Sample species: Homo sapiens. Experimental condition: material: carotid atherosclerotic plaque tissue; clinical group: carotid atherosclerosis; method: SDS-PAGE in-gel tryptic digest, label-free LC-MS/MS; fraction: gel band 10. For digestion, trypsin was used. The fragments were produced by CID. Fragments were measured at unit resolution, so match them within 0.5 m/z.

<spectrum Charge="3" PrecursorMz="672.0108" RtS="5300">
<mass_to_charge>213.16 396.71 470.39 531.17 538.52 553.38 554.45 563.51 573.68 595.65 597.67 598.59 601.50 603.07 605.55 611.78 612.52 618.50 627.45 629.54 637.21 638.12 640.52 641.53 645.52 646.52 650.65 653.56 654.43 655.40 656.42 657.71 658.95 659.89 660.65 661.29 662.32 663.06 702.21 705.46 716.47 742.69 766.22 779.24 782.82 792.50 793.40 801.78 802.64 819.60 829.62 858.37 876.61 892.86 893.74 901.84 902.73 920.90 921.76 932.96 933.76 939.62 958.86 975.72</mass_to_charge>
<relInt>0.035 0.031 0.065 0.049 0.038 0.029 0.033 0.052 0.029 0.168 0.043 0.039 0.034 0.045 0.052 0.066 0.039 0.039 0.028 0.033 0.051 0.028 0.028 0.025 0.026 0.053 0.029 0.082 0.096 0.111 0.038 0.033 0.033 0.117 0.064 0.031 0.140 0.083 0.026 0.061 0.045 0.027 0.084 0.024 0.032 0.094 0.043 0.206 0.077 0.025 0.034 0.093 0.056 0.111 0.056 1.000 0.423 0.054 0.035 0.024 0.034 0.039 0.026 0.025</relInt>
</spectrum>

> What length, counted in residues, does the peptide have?
Number of residues: 18.

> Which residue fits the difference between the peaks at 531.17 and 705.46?
Here the gap is 174.29, a match for cysteine (C) with propionamide with its residue mass of 174.05.

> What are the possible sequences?
1. VLSIAQAHSPAFSC[+71.0371]EQVR (confidence 90%)

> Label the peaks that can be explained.
b2	213.16
y4	531.17
y9++	554.45
b13++ or a7	655.40
y5	705.46
y13++	766.22
y6 or a8	792.50
y14++	801.78
y15++	858.37
y16-H2O++ or y16-NH3++	892.86
y16++	901.84

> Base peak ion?
It is y16++ at m/z 901.84: the last 16 residues (SIAQAHSPAFSCEQVR), charge 2+.

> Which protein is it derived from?
Monocyte differentiation antigen CD14 (CD14, P08571), residues 174 to 191.